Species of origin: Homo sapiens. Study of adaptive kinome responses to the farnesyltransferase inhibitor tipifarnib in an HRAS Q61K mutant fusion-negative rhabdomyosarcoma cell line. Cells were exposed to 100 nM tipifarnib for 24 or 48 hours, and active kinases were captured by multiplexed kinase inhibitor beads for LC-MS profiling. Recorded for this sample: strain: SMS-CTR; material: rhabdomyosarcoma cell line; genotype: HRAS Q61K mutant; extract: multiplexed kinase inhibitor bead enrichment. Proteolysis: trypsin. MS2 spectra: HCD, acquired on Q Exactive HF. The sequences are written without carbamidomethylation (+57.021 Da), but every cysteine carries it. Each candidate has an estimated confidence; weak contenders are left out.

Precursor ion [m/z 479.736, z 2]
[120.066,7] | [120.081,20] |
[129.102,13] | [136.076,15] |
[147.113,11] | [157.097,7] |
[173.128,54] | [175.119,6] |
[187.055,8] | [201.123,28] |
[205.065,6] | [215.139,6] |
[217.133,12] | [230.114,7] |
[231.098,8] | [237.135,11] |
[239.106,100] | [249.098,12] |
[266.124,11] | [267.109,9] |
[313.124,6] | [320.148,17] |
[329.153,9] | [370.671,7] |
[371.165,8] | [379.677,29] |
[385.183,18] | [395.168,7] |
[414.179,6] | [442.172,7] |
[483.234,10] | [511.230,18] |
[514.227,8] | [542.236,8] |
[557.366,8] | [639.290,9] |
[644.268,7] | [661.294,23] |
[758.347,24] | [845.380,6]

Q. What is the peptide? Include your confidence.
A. ISPFEHQT [confident, 99%]

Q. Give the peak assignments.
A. 120.066 = y1 +T, 385.183 = y3 +HQ, 514.227 = y4 +E, 661.294 = y5 +F, 758.347 = y6 +P, 379.677 = y6 2+, 845.380 = y7 +S, 201.123 = b2 +IS, 230.114 = y2-H2O, 231.098 = y2-NH3, 644.268 = y5-NH3, 370.671 = y6-H2O 2+, 371.165 = y6-NH3 2+, 173.128 = a2, 249.098 = int(EH-H2O), 266.124 = int(HQ), 267.109 = int(EH), 395.168 = int(EHQ), 414.179 = int(FEH), 511.230 = int(PFEH), 542.236 = int(FEHQ), 639.290 = int(PFEHQ), 120.081 = F immonium

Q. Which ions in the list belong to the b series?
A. b2.

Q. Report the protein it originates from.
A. Mitogen-activated protein kinase 1 (MAPK1, P28482), residues 56 to 63 (shared; other genes: 1).

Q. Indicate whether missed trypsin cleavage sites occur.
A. None.

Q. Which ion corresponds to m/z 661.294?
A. You are looking at y5 at m/z 661.294, which corresponds to the last 5 residues (FEHQT), charge 1+.